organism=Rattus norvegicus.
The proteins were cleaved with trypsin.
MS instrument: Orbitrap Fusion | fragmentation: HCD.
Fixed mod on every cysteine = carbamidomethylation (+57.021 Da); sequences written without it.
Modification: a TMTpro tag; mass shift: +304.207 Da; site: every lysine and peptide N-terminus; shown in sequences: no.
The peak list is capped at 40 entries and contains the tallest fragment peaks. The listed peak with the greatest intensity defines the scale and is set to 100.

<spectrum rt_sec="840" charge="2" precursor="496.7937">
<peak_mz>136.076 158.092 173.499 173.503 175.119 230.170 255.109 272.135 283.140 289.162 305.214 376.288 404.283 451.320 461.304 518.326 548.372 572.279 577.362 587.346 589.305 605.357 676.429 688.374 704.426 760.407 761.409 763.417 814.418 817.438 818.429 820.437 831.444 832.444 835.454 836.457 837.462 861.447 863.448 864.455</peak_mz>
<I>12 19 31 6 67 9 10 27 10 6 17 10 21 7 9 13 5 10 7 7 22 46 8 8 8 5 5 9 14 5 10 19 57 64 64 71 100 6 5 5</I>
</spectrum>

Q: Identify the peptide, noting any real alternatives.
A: VGGSVNR [confident, 99%]

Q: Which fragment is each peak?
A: 158.09: y1-17 | 175.12: y1 | 272.14: y2-17 | 289.16: y2 | 305.21: tag ion | 376.29: a1 | 404.28: b1 | 461.30: b2 | 518.33: b3 | 572.28: y6-17 | 577.36: a4 | 587.35: b4-18 | 589.31: y6 | 605.36: b4 | 676.43: a5 | 704.43: b5

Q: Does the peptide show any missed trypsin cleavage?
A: No, none.

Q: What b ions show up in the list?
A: b1, b2, b3, b4 and b5.

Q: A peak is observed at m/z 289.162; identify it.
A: The peak at m/z 289.162 is the ion y2, which here means the last 2 residues (NR), charge 1+.